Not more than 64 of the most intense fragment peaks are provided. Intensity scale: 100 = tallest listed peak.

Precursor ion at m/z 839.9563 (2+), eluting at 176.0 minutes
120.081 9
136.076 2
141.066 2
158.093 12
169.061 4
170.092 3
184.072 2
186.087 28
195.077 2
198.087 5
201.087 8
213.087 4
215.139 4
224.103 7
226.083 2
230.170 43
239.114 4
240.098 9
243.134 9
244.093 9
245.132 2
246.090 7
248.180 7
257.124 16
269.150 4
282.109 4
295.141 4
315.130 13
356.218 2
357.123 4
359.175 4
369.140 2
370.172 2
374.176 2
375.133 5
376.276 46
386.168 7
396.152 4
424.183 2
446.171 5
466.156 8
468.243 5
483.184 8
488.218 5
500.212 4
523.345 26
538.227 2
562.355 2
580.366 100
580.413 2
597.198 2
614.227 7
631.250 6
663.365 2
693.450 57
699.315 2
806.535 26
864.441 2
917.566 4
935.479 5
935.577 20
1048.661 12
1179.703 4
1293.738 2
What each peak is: 376.276 (y1+) | 523.345 (y2+) | 580.366 (y3+) | 693.450 (y4+) | 806.535 (y5+) | 935.577 (y6+) | 1048.661 (y7+) | 1179.703 (y8+) | 1293.738 (y9+) | 186.087 (b2+) | 257.124 (b3+) | 386.168 (b4+) | 500.212 (b5+) | 631.250 (b6+) | 562.355 (y3-H2O+) | 917.566 (y6-H2O+) | 169.061 (b2-NH3+) | 239.114 (b3-H2O+) | 240.098 (b3-NH3+) | 369.140 (b4-NH3+) | 483.184 (b5-NH3+) | 614.227 (b6-NH3+) | 158.093 (a2+) | 201.087 (internal-AE) | 215.139 (internal-LE-CO) | 226.083 (internal-EN-H2O) | 243.134 (internal-LE) | 244.093 (internal-EN) | 245.132 (internal-ML) | 246.090 (internal-NM) | 315.130 (internal-AEN) | 356.218 (internal-LEI) | 357.123 (internal-ENM-H2O) | 359.175 (internal-NML) | 374.176 (internal-MLE) | 375.133 (internal-ENM) | 446.171 (internal-AENM) | 488.218 (internal-ENML) | 120.081 (immonium F) | 230.170 (intact tag)
Proposed peptide: NAAENMLEILGFK[+229.1629], confident
Modifications: a TMT 6/10/11-plex tag on K13; Calculated mass: 1677.8963 Da; Share of listed intensity explained: 86%; Cleavages seen: 11 of 12; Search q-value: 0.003; From protein: Double-stranded RNA-binding protein Staufen homolog 1 (STAU1, O95793); Position in protein: 343-355; Observed mass: 1677.898 Da; Residues whose order the peaks leave open: N1-A2

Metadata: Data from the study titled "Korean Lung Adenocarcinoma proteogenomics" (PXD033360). Sample: Homo sapiens. Proteins were proteolysed with trypsin. The spectra come from Q Exactive, and fragmentation was by HCD.